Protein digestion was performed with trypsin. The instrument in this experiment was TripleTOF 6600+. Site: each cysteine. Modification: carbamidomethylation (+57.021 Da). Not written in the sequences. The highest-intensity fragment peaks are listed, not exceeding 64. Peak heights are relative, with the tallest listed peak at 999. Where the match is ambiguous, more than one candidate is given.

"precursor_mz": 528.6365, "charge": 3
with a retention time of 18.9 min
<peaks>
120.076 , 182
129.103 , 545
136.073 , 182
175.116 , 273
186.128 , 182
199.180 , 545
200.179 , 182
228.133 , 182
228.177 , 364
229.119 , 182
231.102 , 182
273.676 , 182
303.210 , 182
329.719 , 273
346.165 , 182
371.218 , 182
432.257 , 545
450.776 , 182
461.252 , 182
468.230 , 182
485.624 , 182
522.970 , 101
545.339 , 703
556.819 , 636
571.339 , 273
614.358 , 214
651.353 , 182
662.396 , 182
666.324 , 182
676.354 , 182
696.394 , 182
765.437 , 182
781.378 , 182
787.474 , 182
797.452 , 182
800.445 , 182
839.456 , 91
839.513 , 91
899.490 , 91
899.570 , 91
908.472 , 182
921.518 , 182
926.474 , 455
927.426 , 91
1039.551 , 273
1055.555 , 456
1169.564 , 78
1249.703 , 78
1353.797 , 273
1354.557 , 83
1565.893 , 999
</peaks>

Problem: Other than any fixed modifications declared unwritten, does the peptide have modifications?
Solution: Negative.

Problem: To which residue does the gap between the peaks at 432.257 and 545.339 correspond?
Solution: Subtraction gives 113.082, which matches the residue mass of leucine or isoleucine (L/I) (113.084).

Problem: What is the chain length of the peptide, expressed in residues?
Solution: Residue count: 13.

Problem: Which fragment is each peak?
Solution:
ion	m/z
y1 +R	175.116
y2 +K	303.210
y3 +E	432.257
y4 +I	545.339
y5(2+) +L	329.719
y6 +E	787.474
y7(2+) +L	450.776
y9(2+) +PD	556.819
y11 +LK	1353.797
y12(3+) +T	485.624
b2 +ET	231.102
b7	797.452
b8 +E	926.474
b9 +L	1039.551
b4-17(2+)	228.133
b8-18	908.472
b12-18(2+)	696.394
precursor-17(3+)	522.970

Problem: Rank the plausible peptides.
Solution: ETLKPDLELIEKR
Estimated probability: 99%